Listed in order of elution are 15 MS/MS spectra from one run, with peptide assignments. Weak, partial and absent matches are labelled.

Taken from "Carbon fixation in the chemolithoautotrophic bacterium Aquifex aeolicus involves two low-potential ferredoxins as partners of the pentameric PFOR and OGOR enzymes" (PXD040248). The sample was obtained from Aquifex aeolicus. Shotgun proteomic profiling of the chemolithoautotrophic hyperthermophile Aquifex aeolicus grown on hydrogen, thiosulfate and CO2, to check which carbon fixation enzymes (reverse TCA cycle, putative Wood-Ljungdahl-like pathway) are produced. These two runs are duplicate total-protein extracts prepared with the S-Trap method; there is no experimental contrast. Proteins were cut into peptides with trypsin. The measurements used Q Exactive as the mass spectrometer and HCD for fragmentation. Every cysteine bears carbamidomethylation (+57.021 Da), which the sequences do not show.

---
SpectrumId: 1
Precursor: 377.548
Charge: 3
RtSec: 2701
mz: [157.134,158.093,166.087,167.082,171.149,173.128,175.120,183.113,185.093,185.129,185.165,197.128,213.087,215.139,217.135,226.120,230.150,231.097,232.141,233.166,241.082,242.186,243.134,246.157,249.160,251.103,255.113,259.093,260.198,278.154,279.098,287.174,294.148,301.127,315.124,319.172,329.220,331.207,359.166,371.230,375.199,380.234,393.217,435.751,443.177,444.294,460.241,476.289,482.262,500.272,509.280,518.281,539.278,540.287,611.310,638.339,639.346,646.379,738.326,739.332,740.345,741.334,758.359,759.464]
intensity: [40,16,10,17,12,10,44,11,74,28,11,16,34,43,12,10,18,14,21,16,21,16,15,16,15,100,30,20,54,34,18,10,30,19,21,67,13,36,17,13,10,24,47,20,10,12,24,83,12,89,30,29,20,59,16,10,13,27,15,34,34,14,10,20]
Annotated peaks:
mz,ion
500.27,y4-18
260.20,y2
215.14,a2
509.28,y8^2
518.28,y4
646.38,y5
380.23,y6^2
435.75,y7-18^2
759.46,y6
242.19,y2-18
243.13,b2
371.23,y3-18
Top candidate: IEELKEEIK
How sure: 0.95
Measured neutral mass: 1129.622 Da

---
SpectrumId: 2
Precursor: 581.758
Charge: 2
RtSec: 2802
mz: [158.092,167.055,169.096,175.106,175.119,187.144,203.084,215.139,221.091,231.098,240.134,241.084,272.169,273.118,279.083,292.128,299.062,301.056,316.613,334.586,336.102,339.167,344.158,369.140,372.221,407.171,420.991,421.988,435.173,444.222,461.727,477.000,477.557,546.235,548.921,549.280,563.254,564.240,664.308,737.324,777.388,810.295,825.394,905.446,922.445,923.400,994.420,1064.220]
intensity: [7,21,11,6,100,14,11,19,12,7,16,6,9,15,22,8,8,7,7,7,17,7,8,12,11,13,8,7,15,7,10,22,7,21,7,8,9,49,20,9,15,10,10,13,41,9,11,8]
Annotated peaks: no assignments
Top candidate: none found
Measured neutral mass: 1161.501 Da

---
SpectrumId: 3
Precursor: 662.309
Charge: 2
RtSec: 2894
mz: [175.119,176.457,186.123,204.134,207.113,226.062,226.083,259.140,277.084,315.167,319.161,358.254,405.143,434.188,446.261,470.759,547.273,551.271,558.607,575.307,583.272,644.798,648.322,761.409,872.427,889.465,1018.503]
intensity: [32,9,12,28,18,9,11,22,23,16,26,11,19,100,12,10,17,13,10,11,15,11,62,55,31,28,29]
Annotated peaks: no assignments
Top candidate: unassigned
Measured neutral mass: 1322.603 Da

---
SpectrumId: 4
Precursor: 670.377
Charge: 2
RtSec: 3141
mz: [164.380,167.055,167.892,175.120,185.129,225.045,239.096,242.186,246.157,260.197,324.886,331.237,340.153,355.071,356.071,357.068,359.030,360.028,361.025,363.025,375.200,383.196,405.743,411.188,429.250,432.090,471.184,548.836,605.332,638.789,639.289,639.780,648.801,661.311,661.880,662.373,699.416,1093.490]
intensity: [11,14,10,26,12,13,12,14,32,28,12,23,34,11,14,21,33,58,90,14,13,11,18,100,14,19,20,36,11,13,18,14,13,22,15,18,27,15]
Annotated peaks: no assignments
Top candidate: unidentified
Measured neutral mass: 1338.739 Da

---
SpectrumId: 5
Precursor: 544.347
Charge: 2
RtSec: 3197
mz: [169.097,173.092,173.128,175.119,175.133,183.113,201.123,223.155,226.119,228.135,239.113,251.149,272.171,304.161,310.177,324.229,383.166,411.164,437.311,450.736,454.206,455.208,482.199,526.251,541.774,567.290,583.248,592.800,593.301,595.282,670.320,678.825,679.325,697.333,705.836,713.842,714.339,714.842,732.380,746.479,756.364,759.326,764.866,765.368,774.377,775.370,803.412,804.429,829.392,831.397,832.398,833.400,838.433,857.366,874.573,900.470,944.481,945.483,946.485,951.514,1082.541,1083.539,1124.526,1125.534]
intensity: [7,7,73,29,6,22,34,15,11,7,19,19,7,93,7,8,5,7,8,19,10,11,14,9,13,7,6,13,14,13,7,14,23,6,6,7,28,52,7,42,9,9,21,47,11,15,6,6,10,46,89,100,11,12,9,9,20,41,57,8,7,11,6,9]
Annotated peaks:
mz,ion
746.48,y6
874.57,y7
310.18,y2
Top candidate: VNKPILIYK
How sure: 0.50
Competing matches: another sequence or form - 0.50
Measured neutral mass: 1086.679 Da

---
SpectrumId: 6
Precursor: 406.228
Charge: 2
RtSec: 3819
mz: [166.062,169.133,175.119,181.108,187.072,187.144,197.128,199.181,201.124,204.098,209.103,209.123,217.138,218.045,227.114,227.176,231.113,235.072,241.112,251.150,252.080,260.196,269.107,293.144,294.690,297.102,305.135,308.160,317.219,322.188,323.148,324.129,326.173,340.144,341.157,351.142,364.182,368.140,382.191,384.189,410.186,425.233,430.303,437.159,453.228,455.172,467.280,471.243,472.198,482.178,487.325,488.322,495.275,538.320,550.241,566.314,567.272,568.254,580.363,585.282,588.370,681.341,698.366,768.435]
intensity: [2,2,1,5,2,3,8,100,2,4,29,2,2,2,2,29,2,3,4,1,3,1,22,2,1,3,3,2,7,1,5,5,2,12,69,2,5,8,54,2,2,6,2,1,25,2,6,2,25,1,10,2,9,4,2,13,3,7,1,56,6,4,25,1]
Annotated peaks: no assignments
Top candidate: no peptide assigned
Measured neutral mass: 810.441 Da

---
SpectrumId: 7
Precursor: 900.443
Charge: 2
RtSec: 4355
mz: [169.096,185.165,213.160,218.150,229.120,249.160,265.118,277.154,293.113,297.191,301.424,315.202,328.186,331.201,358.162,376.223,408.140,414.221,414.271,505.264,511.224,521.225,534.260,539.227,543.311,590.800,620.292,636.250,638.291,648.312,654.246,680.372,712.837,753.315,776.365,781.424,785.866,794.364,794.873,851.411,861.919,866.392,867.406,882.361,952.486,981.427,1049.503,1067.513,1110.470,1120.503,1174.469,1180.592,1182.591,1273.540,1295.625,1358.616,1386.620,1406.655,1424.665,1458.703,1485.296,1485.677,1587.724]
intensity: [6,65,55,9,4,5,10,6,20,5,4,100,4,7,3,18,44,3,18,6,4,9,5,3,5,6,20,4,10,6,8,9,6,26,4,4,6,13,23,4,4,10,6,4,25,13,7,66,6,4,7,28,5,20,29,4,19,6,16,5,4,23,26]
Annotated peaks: no assignments
Top candidate: unidentified
Measured neutral mass: 1798.871 Da

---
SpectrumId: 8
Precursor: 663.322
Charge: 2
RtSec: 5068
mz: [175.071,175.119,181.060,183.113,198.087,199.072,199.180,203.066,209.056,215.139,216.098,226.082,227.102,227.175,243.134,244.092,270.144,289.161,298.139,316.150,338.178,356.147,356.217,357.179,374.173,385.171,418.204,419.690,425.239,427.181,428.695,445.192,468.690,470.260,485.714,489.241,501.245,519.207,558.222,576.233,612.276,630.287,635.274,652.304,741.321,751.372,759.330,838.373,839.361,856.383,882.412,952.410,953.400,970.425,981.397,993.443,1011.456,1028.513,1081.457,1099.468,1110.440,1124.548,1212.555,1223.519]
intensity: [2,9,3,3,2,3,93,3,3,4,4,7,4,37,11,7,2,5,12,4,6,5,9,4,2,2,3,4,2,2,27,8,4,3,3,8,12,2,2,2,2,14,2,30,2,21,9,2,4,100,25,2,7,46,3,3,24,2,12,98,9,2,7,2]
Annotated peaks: no assignments
Top candidate: unassigned
Measured neutral mass: 1324.629 Da

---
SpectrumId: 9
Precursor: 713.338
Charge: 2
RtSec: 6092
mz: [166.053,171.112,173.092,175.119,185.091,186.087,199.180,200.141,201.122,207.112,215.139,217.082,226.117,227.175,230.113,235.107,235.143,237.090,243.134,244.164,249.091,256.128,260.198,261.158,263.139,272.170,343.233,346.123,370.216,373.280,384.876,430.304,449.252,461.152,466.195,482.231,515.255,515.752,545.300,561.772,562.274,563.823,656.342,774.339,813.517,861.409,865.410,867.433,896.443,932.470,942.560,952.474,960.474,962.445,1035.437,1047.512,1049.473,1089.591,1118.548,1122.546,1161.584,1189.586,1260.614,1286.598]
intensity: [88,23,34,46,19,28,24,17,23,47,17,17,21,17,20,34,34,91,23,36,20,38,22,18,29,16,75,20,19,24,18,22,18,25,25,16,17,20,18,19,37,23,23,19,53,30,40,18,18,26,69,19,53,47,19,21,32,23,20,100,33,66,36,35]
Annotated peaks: no assignments
Top candidate: none found
Measured neutral mass: 1424.661 Da
Some peaks fit a peptide that may have been co-isolated: YATM(+15.99)EGLNVGLIK, charge 2, m/z 712.88; its peaks: b2 235.11, y2 260.20, y3 373.28, y4 430.30, y8 813.52, y9 942.56, y10 1089.59

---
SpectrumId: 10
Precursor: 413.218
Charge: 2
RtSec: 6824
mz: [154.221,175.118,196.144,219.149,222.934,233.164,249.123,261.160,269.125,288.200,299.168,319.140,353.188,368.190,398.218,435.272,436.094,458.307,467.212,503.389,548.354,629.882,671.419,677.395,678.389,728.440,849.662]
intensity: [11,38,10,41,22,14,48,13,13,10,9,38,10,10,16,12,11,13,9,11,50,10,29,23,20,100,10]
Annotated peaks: no assignments
Top candidate: no confident match
Measured neutral mass: 824.421 Da

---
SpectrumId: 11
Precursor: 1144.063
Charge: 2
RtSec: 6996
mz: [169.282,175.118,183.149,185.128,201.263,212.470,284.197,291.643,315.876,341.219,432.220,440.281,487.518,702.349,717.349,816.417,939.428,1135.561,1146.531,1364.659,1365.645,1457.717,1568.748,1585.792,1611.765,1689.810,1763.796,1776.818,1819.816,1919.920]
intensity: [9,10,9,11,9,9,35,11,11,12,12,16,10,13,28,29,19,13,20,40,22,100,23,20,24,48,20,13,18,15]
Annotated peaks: no assignments
Top candidate: unidentified
Measured neutral mass: 2286.111 Da

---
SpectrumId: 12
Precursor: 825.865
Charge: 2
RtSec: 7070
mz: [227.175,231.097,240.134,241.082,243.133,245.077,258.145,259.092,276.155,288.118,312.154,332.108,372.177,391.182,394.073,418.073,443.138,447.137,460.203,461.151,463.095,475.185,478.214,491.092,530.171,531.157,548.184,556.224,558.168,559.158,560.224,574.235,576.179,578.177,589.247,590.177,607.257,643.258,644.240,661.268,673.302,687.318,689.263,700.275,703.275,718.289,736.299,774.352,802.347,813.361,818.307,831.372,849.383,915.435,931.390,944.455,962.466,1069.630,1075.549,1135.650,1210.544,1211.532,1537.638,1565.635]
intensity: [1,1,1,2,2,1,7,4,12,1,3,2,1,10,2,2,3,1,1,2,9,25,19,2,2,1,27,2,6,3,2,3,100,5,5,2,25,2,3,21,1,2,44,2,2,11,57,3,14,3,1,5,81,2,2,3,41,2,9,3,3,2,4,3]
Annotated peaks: no assignments
Top candidate: not identified
Measured neutral mass: 1649.715 Da

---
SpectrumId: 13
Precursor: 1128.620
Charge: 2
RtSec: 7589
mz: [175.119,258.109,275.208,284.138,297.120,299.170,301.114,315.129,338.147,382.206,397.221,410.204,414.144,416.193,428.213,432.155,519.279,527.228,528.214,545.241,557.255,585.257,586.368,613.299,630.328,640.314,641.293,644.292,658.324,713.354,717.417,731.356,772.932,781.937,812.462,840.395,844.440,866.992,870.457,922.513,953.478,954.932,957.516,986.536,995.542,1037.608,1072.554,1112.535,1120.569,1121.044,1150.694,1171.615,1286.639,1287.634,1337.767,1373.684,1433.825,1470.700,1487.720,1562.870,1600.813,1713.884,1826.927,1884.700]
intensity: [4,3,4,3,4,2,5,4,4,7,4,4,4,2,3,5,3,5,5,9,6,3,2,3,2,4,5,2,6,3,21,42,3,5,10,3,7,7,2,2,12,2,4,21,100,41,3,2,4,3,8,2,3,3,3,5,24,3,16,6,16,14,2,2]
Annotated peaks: no assignments
Top candidate: unknown
Measured neutral mass: 2255.225 Da
Some peaks fit a peptide that may have been co-isolated: ENGMIIINSDVDIIPDEDKK, charge 2, m/z 1129.57; its peaks: y2 275.21, b3 301.11, b4 432.16, y4 519.28, b5 545.24, b6 658.32, y6 731.36, y7 844.44, y9 1072.55, y10 1171.62, y11 1286.64, y12 1373.68, y13 1487.72, y14 1600.81, y15 1713.88

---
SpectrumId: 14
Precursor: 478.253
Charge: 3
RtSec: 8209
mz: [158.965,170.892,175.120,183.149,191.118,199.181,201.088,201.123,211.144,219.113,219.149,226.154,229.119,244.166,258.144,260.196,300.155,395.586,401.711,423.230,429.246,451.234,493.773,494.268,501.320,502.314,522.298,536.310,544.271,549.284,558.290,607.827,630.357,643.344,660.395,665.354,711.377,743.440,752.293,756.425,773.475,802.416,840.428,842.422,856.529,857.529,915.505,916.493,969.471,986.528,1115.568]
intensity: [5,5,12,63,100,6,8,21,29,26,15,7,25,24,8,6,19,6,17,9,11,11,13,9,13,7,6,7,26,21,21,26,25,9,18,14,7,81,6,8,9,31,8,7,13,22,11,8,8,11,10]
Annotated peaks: no assignments
Top candidate: unassigned
Measured neutral mass: 1431.737 Da

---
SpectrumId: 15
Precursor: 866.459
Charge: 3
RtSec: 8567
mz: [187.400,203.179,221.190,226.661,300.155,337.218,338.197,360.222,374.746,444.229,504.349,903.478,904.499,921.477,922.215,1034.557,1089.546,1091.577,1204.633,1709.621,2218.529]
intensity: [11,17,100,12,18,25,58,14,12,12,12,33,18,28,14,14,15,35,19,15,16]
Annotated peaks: no assignments
Top candidate: unknown
Measured neutral mass: 2596.355 Da